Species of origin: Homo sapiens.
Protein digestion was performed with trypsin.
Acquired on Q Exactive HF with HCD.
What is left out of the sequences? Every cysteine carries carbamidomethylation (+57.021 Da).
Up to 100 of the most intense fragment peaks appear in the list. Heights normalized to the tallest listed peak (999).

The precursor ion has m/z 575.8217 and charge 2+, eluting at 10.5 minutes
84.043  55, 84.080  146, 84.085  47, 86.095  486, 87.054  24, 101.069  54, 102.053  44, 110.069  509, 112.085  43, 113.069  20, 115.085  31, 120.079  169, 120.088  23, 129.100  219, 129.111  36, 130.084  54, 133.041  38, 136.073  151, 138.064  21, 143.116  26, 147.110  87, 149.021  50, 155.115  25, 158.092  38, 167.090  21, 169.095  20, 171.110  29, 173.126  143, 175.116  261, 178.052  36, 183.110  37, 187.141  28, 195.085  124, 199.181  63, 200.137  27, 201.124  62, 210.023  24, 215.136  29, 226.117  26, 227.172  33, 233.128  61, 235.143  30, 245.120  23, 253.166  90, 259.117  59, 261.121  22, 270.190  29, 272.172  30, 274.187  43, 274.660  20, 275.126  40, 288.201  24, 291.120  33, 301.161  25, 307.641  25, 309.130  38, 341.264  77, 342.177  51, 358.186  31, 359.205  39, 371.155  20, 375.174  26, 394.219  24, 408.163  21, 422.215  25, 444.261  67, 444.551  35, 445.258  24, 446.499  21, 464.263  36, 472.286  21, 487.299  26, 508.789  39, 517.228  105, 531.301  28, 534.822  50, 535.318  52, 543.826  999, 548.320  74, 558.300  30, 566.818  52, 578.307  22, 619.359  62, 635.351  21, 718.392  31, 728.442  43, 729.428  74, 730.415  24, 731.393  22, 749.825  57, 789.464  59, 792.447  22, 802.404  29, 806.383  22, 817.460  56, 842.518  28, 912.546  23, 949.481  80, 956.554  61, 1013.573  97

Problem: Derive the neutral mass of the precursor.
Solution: 1149.629 Da = 2 × (m/z − 1.00728).

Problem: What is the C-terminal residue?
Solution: Arginine, R.

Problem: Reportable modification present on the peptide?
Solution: Yes. Mods: oxidation on M4.

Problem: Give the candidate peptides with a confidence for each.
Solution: IRVM[Oxidation]LYPSR, 90%

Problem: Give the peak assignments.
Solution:
| m/z | ion |
|---|---|
| 86.095 | immonium L/I |
| 136.073 | immonium Y |
| 158.092 | y1-NH3 |
| 175.116 | y1 |
| 245.120 | y2-NH3 |
| 253.166 | b2-NH3 |
| 270.190 | b2 |
| 341.264 | a3 |
| 342.177 | y3-NH3 |
| 359.205 | y3 |
| 445.258 | b7 2+ |
| 543.826 | prec-CH4SO 2+ |
| 566.818 | prec-H2O 2+ |
| 635.351 | y5 |
| 718.392 | y6-CH4SO |
| 728.442 | b6-CH4SO |
| 792.447 | b6 |
| 817.460 | y7-CH4SO |

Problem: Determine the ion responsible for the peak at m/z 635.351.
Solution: Peak m/z 635.351 -> y5: the last 5 residues (LYPSR), charge 1+.

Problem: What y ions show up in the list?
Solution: y1, y3 and y5.

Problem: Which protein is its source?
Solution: Large ribosomal subunit protein eL33 (RPL35A, P18077), residues 101 to 109.